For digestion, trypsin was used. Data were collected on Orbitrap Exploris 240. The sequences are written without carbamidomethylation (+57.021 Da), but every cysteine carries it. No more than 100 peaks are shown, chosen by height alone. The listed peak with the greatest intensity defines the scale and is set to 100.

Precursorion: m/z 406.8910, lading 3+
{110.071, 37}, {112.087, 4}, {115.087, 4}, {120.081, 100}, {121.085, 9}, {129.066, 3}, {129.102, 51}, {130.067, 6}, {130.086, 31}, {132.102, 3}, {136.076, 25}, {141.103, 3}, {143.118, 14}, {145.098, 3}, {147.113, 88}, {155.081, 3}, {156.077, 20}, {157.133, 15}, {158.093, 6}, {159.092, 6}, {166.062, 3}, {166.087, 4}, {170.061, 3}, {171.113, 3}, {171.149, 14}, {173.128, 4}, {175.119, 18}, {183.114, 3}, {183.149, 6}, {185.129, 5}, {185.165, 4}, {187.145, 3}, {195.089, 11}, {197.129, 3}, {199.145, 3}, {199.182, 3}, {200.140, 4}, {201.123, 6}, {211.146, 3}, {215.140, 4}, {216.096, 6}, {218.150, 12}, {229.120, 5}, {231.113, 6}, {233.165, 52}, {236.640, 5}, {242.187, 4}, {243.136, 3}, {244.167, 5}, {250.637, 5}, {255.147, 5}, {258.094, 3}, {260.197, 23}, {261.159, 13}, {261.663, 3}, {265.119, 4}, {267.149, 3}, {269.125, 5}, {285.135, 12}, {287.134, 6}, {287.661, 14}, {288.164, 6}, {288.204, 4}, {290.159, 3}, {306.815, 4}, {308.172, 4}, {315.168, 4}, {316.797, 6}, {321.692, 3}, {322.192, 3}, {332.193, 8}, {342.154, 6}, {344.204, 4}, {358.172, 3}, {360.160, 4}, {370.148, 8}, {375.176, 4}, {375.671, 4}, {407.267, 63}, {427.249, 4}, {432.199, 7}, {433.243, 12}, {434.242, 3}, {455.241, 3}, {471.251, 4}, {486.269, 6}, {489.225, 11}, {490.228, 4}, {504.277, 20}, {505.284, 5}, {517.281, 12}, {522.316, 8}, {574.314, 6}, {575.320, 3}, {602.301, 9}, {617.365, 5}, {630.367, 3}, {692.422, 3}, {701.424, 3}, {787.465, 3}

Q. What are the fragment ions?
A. [(147.113, "y1"), (218.150, "y2"), (332.193, "y3"), (433.243, "y4"), (504.277, "y5"), (617.365, "y6"), (787.465, "y8"), (432.199, "b3"), (489.225, "b4"), (602.301, "b5"), (129.102, "y1-H2O"), (130.086, "y1-NH3"), (200.140, "y2-H2O"), (201.123, "y2-NH3"), (315.168, "y3-NH3"), (486.269, "y5-H2O"), (267.149, "a2"), (574.314, "a5"), (269.125, "int(ATN-H2O)"), (287.134, "int(ATN)"), (308.172, "int(HGL)"), (342.154, "int(FHG)"), (358.172, "int(ATNA)"), (455.241, "int(FHGL)"), (110.071, "imm(H)"), (120.081, "imm(F)"), (121.085, "imm(F) iso1"), (490.228, "b4 iso1"), (505.284, "y5 iso1"), (575.320, "a5 iso1")]

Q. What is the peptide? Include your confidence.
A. FFHGLLATNAK
Posterior probability: 99%

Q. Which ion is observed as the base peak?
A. Ion imm(F) is the peak at m/z 120.081: the immonium ion of phenylalanine.

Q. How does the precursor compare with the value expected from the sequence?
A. Theoretical m/z = 406.8925, thus error = -3.7 ppm.